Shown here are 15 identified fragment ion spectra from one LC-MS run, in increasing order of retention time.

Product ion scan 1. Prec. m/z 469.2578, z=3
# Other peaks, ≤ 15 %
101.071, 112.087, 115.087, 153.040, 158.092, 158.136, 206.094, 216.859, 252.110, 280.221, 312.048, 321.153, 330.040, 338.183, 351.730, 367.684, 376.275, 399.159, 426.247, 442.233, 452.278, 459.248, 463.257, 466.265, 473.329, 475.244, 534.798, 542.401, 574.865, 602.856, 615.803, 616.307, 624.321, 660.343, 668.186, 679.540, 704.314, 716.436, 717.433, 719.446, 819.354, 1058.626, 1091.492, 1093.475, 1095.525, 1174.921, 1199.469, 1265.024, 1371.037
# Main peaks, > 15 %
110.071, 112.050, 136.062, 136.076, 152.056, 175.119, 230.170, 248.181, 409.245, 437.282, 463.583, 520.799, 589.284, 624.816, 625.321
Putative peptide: (+229.16)-K(+229.16)DDNHYR
Estimated probability: 0.90
Backbone bonds with an ion: 6 of 6
Fragment assignments:
m/z 175.12: y1
m/z 338.18: y2
m/z 475.24: y3
m/z 589.28: y4
m/z 704.31: y5
m/z 819.35: y6
m/z 351.73: b2++
m/z 409.25: b3++
m/z 466.27: b4++
m/z 534.80: b5++
m/z 158.09: y1-NH3
m/z 321.15: y2-NH3
m/z 463.26: prec-H2O+++
m/z 463.58: prec-NH3+++
m/z 110.07: immonium H
m/z 112.09: immonium R-NH3
m/z 136.08: immonium Y
m/z 230.17: whole tag

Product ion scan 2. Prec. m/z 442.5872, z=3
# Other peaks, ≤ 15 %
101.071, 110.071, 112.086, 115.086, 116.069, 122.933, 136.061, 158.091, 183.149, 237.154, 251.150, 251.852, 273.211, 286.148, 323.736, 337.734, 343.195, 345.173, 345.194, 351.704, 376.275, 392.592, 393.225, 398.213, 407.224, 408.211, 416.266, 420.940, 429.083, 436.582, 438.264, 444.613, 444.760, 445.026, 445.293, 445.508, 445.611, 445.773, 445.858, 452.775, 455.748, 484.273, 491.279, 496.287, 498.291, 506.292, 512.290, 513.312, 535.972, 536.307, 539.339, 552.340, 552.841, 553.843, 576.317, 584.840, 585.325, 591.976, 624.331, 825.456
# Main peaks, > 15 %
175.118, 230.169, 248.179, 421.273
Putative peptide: (+229.16)-DRPSQPLQR
Estimated probability: 0.90
Backbone bonds with an ion: 7 of 8
Fragment assignments:
m/z 175.12: y1
m/z 416.27: y3
m/z 513.31: y4
m/z 825.46: y7
m/z 491.28: y8++
m/z 345.19: b1
m/z 251.15: b2++
m/z 343.20: b4++
m/z 407.22: b5++
m/z 455.75: b6++
m/z 512.29: b7++
m/z 576.32: b8++
m/z 158.09: y1-NH3
m/z 286.15: y2-NH3
m/z 496.29: y4-NH3
m/z 624.33: y5-NH3
m/z 484.27: b2-NH3
m/z 398.21: b5-H2O++
m/z 436.58: prec-H2O+++
m/z 101.07: immonium Q
m/z 112.09: immonium R-NH3
m/z 230.17: whole tag

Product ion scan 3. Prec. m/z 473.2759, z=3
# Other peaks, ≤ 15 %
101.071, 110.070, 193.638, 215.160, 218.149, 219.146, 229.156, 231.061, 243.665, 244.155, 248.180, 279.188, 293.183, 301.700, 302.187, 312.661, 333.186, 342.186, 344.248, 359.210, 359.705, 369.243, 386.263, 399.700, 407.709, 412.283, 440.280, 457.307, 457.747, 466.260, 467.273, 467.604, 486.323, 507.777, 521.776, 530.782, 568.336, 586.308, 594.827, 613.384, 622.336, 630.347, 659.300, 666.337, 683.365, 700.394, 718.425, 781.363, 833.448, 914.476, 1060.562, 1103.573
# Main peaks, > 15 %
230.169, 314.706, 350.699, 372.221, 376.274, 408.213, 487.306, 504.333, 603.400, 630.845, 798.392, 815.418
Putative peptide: (+229.16)-RAQDDVQK(+229.16)
Estimated probability: 0.90
Backbone bonds with an ion: 7 of 7
Fragment assignments:
m/z 376.27: y1
m/z 504.33: y2
m/z 603.40: y3
m/z 718.43: y4
m/z 833.45: y5
m/z 193.64: b1++
m/z 457.31: b2
m/z 229.16: b2++
m/z 293.18: b3++
m/z 700.39: b4
m/z 350.70: b4++
m/z 815.42: b5
m/z 408.21: b5++
m/z 457.75: b6++
m/z 521.78: b7++
m/z 486.32: y2-H2O
m/z 487.31: y2-NH3
m/z 244.16: y2-NH3++
m/z 507.78: y7-H2O++
m/z 440.28: b2-NH3
m/z 568.34: b3-NH3
m/z 683.37: b4-NH3
m/z 342.19: b4-NH3++
m/z 798.39: b5-NH3
m/z 399.70: b5-NH3++
m/z 467.27: prec-H2O+++
m/z 467.60: prec-NH3+++
m/z 231.06: int DD
m/z 101.07: immonium Q
m/z 230.17: whole tag

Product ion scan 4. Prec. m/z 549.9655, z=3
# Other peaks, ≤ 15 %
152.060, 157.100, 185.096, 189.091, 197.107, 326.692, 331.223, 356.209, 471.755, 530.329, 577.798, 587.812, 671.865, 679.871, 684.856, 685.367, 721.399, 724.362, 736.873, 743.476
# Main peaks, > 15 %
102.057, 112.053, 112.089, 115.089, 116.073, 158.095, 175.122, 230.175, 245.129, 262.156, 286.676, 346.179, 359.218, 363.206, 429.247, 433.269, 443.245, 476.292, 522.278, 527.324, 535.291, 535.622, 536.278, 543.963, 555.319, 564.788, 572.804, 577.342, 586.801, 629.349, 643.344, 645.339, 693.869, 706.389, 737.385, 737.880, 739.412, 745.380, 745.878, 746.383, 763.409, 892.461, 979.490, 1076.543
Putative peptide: (+229.16)-EGRPSEGETLTSR
Estimated probability: 0.90
Backbone bonds with an ion: 11 of 12
Fragment assignments:
m/z 175.12: y1
m/z 262.16: y2
m/z 363.21: y3
m/z 476.29: y4
m/z 577.34: y5
m/z 706.39: y6
m/z 763.41: y7
m/z 892.46: y8
m/z 979.49: y9
m/z 1076.54: y10
m/z 645.34: y12++
m/z 359.22: b1
m/z 286.68: b3++
m/z 443.25: b6++
m/z 471.76: b7++
m/z 536.28: b8++
m/z 586.80: b9++
m/z 643.34: b10++
m/z 693.87: b11++
m/z 737.39: b12++
m/z 158.10: y1-NH3
m/z 245.13: y2-NH3
m/z 346.18: y3-NH3
m/z 746.38: y7-NH3
m/z 555.32: b3-NH3
m/z 326.69: b4-NH3++
m/z 739.41: b5-NH3
m/z 577.80: b9-H2O++
m/z 331.22: a1
m/z 543.96: prec-H2O+++
m/z 157.10: int PS-CO
m/z 185.10: int PS
m/z 189.09: int TS
m/z 102.06: immonium E
m/z 112.09: immonium R-NH3
m/z 230.18: whole tag
m/z 737.88: b12++ iso1

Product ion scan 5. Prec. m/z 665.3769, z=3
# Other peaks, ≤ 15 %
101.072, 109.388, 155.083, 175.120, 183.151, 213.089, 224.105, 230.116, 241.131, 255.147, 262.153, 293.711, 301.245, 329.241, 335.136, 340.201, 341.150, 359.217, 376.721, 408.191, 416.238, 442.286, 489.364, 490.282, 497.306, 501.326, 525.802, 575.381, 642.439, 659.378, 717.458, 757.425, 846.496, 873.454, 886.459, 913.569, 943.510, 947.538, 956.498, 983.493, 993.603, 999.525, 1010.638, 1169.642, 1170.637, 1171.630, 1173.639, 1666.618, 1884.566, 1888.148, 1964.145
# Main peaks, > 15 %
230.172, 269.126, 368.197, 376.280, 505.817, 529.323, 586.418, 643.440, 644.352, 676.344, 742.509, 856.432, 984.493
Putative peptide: (+229.16)-EGIDPDQPGNVGPIK(+229.16)
Estimated probability: 0.99
Backbone bonds with an ion: 12 of 14
Fragment assignments:
m/z 376.28: y1
m/z 489.36: y2
m/z 586.42: y3
m/z 293.71: y3++
m/z 643.44: y4
m/z 742.51: y5
m/z 913.57: y7
m/z 505.82: y8++
m/z 359.22: b1
m/z 416.24: b2
m/z 529.32: b3
m/z 644.35: b4
m/z 856.43: b6
m/z 984.49: b7
m/z 993.60: y8-NH3
m/z 497.31: y8-NH3++
m/z 501.33: a3
m/z 956.50: a7
m/z 659.38: prec-H2O+++
m/z 155.08: int PG
m/z 213.09: int DP
m/z 269.13: int PGN
m/z 341.15: int PDQ
m/z 368.20: int PGNV
m/z 101.07: immonium Q
m/z 230.17: whole tag

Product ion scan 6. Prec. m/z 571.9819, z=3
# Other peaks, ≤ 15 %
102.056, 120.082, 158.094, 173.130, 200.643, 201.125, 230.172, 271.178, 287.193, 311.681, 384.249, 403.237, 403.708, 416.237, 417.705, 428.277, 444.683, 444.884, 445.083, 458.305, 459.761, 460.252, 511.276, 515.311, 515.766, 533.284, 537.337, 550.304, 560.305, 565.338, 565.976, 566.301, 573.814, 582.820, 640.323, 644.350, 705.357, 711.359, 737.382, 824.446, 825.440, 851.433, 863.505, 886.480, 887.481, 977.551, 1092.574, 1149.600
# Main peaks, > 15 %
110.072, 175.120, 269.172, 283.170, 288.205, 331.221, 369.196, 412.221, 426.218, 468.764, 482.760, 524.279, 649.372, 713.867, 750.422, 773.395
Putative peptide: (+229.16)-TPHGDNITVFDLR
Estimated probability: 0.99
Backbone bonds with an ion: 12 of 12
Fragment assignments:
m/z 175.12: y1
m/z 288.21: y2
m/z 403.24: y3
m/z 550.30: y4
m/z 649.37: y5
m/z 750.42: y6
m/z 863.51: y7
m/z 977.55: y8
m/z 1092.57: y9
m/z 1149.60: y10
m/z 331.22: b1
m/z 428.28: b2
m/z 565.34: b3
m/z 283.17: b3++
m/z 311.68: b4++
m/z 737.38: b5
m/z 369.20: b5++
m/z 851.43: b6
m/z 426.22: b6++
m/z 482.76: b7++
m/z 533.28: b8++
m/z 582.82: b9++
m/z 713.87: b11++
m/z 158.09: y1-NH3
m/z 271.18: y2-NH3
m/z 417.71: b6-NH3++
m/z 524.28: b8-H2O++
m/z 573.81: b9-H2O++
m/z 705.36: b11-NH3++
m/z 537.34: a3
m/z 565.98: prec-H2O+++
m/z 566.30: prec-NH3+++
m/z 173.13: int TV-CO
m/z 201.13: int TV
m/z 110.07: immonium H
m/z 120.08: immonium F
m/z 230.17: whole tag

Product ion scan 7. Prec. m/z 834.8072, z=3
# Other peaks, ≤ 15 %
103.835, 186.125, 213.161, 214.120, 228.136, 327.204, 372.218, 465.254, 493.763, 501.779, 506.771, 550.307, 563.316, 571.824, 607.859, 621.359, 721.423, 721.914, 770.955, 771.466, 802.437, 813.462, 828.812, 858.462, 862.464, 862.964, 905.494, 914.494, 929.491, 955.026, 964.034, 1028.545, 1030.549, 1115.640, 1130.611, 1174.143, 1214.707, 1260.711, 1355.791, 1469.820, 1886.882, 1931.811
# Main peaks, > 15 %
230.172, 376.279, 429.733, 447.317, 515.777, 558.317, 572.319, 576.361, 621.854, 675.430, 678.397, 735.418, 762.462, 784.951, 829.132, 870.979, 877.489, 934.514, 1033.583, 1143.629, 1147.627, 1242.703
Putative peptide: (+229.16)-DRIEDATLVLNVGDSVEAK(+229.16)
Estimated probability: 0.99
Backbone bonds with an ion: 15 of 18
Fragment assignments:
m/z 376.28: y1
m/z 447.32: y2
m/z 576.36: y3
m/z 675.43: y4
m/z 762.46: y5
m/z 877.49: y6
m/z 934.51: y7
m/z 1033.58: y8
m/z 1147.63: y9
m/z 1260.71: y10
m/z 372.22: b4++
m/z 858.46: b5
m/z 429.73: b5++
m/z 929.49: b6
m/z 465.25: b6++
m/z 1030.55: b7
m/z 515.78: b7++
m/z 1143.63: b8
m/z 572.32: b8++
m/z 1242.70: b9
m/z 621.85: b9++
m/z 1355.79: b10
m/z 678.40: b10++
m/z 1469.82: b11
m/z 735.42: b11++
m/z 784.95: b12++
m/z 813.46: b13++
m/z 870.98: b14++
m/z 914.49: b15++
m/z 964.03: b16++
m/z 1028.55: b17++
m/z 506.77: b7-H2O++
m/z 563.32: b8-H2O++
m/z 862.46: b14-NH3++
m/z 905.49: b15-H2O++
m/z 955.03: b16-H2O++
m/z 1115.64: a8
m/z 1214.71: a9
m/z 829.13: prec-NH3+++
m/z 186.13: int NV-CO
m/z 213.16: int LV
m/z 214.12: int NV
m/z 228.14: int LN
m/z 327.20: int VLN
m/z 230.17: whole tag
m/z 862.96: b14-NH3++ iso1

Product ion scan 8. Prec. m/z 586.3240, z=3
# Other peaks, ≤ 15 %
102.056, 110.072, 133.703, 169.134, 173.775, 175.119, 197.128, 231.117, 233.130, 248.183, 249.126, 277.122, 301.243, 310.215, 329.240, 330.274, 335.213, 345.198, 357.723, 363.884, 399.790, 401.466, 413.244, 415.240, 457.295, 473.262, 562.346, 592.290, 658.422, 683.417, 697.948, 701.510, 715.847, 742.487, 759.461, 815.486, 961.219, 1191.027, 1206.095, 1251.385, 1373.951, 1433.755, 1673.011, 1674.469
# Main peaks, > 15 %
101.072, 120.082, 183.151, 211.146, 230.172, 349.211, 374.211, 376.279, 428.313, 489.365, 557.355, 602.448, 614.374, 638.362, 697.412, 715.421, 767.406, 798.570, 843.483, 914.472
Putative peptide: [+229.1629]-VVEGTQFEC[+45.9877]LK[+229.1629]
Estimated probability: 0.90
Fragment assignments:
m/z 376.28: y1
m/z 489.37: y2
m/z 638.36: y3
m/z 767.41: y4
m/z 914.47: y5
m/z 329.24: b1
m/z 428.31: b2
m/z 557.36: b3
m/z 614.37: b4
m/z 715.42: b5
m/z 843.48: b6
m/z 592.29: y8-NH3++
m/z 697.41: b5-H2O
m/z 301.24: a1
m/z 815.49: a6
m/z 249.13: int FE-CO
m/z 277.12: int FE
m/z 101.07: immonium Q
m/z 102.06: immonium E
m/z 120.08: immonium F
m/z 230.17: whole tag

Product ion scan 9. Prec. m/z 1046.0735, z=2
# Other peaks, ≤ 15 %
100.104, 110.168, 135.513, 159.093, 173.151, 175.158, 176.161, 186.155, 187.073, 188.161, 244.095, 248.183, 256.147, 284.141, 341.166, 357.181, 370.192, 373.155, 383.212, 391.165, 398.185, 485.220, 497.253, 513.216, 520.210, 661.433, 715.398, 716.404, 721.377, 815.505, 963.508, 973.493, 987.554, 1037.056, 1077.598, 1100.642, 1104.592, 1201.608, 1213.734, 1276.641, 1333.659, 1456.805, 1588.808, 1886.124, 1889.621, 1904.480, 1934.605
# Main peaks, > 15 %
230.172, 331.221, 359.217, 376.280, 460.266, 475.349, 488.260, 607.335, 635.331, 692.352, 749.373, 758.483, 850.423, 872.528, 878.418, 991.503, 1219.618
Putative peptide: (+229.16)-EEFGGELIDGGPWVK(+229.16)
Estimated probability: 0.99
Backbone bonds with an ion: 14 of 14
Fragment assignments:
m/z 376.28: y1
m/z 475.35: y2
m/z 661.43: y3
m/z 758.48: y4
m/z 815.51: y5
m/z 872.53: y6
m/z 987.55: y7
m/z 1100.64: y8
m/z 1213.73: y9
m/z 1456.81: y12
m/z 359.22: b1
m/z 488.26: b2
m/z 635.33: b3
m/z 692.35: b4
m/z 749.37: b5
m/z 878.42: b6
m/z 991.50: b7
m/z 1104.59: b8
m/z 1219.62: b9
m/z 1276.64: b10
m/z 1333.66: b11
m/z 973.49: b7-H2O
m/z 1201.61: b9-H2O
m/z 331.22: a1
m/z 460.27: a2
m/z 607.34: a3
m/z 721.38: a5
m/z 850.42: a6
m/z 963.51: a7
m/z 187.07: int GE
m/z 244.10: int GGE
m/z 256.15: int PW-CO
m/z 284.14: int PW
m/z 341.17: int GPW
m/z 357.18: int GGEL
m/z 383.21: int PWV
m/z 391.17: int EFGG
m/z 398.19: int GGPW
m/z 159.09: immonium W
m/z 230.17: whole tag

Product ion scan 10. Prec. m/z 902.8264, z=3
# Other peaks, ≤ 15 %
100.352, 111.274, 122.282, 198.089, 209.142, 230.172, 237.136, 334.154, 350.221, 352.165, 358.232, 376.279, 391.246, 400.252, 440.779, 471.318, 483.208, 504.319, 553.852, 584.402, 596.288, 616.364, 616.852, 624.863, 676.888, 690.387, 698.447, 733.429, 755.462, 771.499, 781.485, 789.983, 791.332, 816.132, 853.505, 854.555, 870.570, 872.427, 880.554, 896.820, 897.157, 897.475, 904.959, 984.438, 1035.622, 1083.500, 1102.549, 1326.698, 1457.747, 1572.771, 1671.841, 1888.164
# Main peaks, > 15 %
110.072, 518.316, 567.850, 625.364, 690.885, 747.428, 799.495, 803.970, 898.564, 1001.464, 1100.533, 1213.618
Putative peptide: (+229.16)-QLINTVHVDMLIVPLRDEENE
Estimated probability: 0.99
Backbone bonds with an ion: 14 of 20
Fragment assignments:
m/z 791.33: y6
m/z 1001.46: y8
m/z 1100.53: y9
m/z 1213.62: y10
m/z 1326.70: y11
m/z 1457.75: y12
m/z 1572.77: y13
m/z 1671.84: y14
m/z 904.96: y15++
m/z 358.23: b1
m/z 471.32: b2
m/z 584.40: b3
m/z 698.45: b4
m/z 799.50: b5
m/z 898.56: b6
m/z 1035.62: b7
m/z 518.32: b7++
m/z 567.85: b8++
m/z 625.36: b9++
m/z 690.89: b10++
m/z 747.43: b11++
m/z 803.97: b12++
m/z 853.51: b13++
m/z 984.44: y8-NH3
m/z 1083.50: y9-NH3
m/z 781.49: b5-H2O
m/z 880.55: b6-H2O
m/z 616.36: b9-H2O++
m/z 616.85: b9-NH3++
m/z 771.50: a5
m/z 870.57: a6
m/z 896.82: prec-H2O+++
m/z 897.16: prec-NH3+++
m/z 209.14: int VH-CO
m/z 237.14: int VH
m/z 352.17: int HVD
m/z 483.21: int HVDM
m/z 110.07: immonium H
m/z 230.17: whole tag

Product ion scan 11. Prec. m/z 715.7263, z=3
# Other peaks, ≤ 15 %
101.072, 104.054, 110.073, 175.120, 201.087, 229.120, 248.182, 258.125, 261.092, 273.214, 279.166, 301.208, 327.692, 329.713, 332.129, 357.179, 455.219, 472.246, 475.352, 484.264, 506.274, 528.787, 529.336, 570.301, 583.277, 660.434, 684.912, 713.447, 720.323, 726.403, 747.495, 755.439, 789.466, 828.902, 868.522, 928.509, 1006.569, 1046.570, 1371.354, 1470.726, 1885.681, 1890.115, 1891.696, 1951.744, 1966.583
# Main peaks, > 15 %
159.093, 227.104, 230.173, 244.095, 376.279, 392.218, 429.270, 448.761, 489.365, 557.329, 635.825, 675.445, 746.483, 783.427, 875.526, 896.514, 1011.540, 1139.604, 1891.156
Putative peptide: (+229.16)-AQQPEIDQMEAWLK(+229.16)
Estimated probability: 0.99
Backbone bonds with an ion: 12 of 13
Fragment assignments:
m/z 376.28: y1
m/z 489.37: y2
m/z 675.45: y3
m/z 746.48: y4
m/z 875.53: y5
m/z 1006.57: y6
m/z 301.21: b1
m/z 429.27: b2
m/z 557.33: b3
m/z 783.43: b5
m/z 896.51: b6
m/z 1011.54: b7
m/z 1139.60: b8
m/z 1470.73: b11
m/z 329.71: y3-NH3++
m/z 273.21: a1
m/z 529.34: a3
m/z 868.52: a6
m/z 201.09: int EA
m/z 227.10: int PE
m/z 229.12: int ID
m/z 244.10: int DQ
m/z 258.13: int AW
m/z 261.09: int ME
m/z 332.13: int MEA
m/z 357.18: int IDQ
m/z 455.22: int PEID
m/z 583.28: int PEIDQ
m/z 101.07: immonium Q
m/z 104.05: immonium M
m/z 159.09: immonium W
m/z 230.17: whole tag

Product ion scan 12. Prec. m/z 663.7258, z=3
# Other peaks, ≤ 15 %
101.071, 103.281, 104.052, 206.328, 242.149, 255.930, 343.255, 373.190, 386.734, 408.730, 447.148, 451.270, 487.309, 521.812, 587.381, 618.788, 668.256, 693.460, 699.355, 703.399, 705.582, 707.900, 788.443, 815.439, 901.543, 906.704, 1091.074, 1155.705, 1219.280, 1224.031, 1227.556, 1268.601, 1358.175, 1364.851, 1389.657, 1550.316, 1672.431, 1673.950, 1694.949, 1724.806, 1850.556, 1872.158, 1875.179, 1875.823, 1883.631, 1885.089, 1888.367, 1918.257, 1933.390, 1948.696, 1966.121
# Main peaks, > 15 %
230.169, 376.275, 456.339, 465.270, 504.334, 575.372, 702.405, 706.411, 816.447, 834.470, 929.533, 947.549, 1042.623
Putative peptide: (+229.16)-LIMDNIILQMAQK(+229.16)
Estimated probability: 0.90
Backbone bonds with an ion: 12 of 12
Fragment assignments:
m/z 376.28: y1
m/z 504.33: y2
m/z 575.37: y3
m/z 706.41: y4
m/z 834.47: y5
m/z 947.55: y6
m/z 343.26: b1
m/z 456.34: b2
m/z 587.38: b3
m/z 702.41: b4
m/z 816.45: b5
m/z 929.53: b6
m/z 1042.62: b7
m/z 1155.71: b8
m/z 487.31: y2-NH3
m/z 901.54: a6
m/z 242.15: int LQ
m/z 373.19: int LQM
m/z 101.07: immonium Q
m/z 104.05: immonium M
m/z 230.17: whole tag

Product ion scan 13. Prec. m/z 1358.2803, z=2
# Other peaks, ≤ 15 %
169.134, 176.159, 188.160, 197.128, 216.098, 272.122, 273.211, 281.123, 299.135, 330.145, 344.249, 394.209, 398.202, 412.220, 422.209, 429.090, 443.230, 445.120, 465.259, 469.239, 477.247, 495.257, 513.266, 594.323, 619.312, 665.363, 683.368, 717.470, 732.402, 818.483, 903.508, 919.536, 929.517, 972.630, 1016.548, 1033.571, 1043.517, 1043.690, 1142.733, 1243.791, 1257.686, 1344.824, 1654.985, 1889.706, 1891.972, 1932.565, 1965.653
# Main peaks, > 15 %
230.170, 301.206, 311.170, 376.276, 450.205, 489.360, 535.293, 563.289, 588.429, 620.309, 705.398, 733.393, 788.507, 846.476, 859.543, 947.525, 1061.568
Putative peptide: [+229.1629]-AC[+45.9877]IGIITNPVNTTVAIAAEVLK[+229.1629]
Estimated probability: 0.90
Fragment assignments:
m/z 376.28: y1
m/z 489.36: y2
m/z 588.43: y3
m/z 717.47: y4
m/z 788.51: y5
m/z 859.54: y6
m/z 972.63: y7
m/z 1142.73: y9
m/z 1243.79: y10
m/z 1344.82: y11
m/z 1654.99: y14
m/z 301.21: b1
m/z 450.21: b2
m/z 563.29: b3
m/z 620.31: b4
m/z 733.39: b5
m/z 846.48: b6
m/z 947.53: b7
m/z 1061.57: b8
m/z 1257.69: b10
m/z 929.52: b7-H2O
m/z 273.21: a1
m/z 422.21: a2
m/z 535.29: a3
m/z 705.40: a5
m/z 818.48: a6
m/z 919.54: a7
m/z 1033.57: a8
m/z 169.13: int PV-CO
m/z 197.13: int PV
m/z 216.10: int TN
m/z 272.12: int AAE
m/z 311.17: int NPV
m/z 412.22: int TNPV
m/z 513.27: int PVNTT
m/z 230.17: whole tag

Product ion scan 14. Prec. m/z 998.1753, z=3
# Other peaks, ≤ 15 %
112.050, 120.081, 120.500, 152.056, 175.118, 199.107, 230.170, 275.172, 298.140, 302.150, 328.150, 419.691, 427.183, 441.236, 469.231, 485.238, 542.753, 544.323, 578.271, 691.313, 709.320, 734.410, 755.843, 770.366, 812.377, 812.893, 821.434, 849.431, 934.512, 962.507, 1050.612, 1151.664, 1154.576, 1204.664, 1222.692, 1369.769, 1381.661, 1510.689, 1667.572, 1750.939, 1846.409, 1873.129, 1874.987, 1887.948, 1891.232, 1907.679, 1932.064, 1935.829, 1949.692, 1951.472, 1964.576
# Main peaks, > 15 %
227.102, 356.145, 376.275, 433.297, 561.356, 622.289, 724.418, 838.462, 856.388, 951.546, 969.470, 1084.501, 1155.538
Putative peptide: [+229.1629]-SC[+45.9877]GVSFLDAPEEIFATVLNYQGK[+229.1629]
Estimated probability: 0.90
Fragment assignments:
m/z 376.28: y1
m/z 433.30: y2
m/z 561.36: y3
m/z 724.42: y4
m/z 838.46: y5
m/z 951.55: y6
m/z 1050.61: y7
m/z 1151.66: y8
m/z 1222.69: y9
m/z 1369.77: y10
m/z 622.29: b4
m/z 709.32: b5
m/z 856.39: b6
m/z 969.47: b7
m/z 1084.50: b8
m/z 1155.54: b9
m/z 1510.69: b12
m/z 821.43: y5-NH3
m/z 934.51: y6-NH3
m/z 691.31: b5-H2O
m/z 199.11: int PE-CO
m/z 227.10: int PE
m/z 298.14: int APE
m/z 356.15: int PEE
m/z 427.18: int APEE
m/z 469.23: int PEEI
m/z 120.08: immonium F
m/z 230.17: whole tag

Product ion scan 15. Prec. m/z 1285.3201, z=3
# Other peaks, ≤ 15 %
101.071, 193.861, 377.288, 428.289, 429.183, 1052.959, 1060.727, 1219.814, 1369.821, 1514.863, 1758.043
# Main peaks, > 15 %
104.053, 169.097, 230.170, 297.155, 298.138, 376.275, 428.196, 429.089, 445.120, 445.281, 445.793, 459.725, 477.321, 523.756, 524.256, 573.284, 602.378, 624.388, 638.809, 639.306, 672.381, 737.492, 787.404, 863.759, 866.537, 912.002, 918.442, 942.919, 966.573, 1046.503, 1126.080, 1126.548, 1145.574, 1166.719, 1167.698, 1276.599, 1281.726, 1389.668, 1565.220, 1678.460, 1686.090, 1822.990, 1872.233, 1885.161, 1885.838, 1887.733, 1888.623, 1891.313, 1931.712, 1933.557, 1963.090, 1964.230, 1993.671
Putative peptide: (+229.16)-VVEDDMQVMLSQPAEMPAQMIDSLTQLFTK(+229.16)
Estimated probability: 0.90
Backbone bonds with an ion: 12 of 29
Fragment assignments:
m/z 376.28: y1
m/z 477.32: y2
m/z 624.39: y3
m/z 966.57: y6
m/z 1166.72: y8
m/z 1281.73: y9
m/z 672.38: b4
m/z 787.40: b5
m/z 918.44: b6
m/z 1046.50: b7
m/z 1145.57: b8
m/z 1276.60: b9
m/z 297.16: int QPA
m/z 298.14: int PAE
m/z 428.20: int MPAQ
m/z 429.18: int PAEM
m/z 101.07: immonium Q
m/z 104.05: immonium M
m/z 230.17: whole tag

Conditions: Proteolysis: trypsin. Peptides were fragmented with HCD.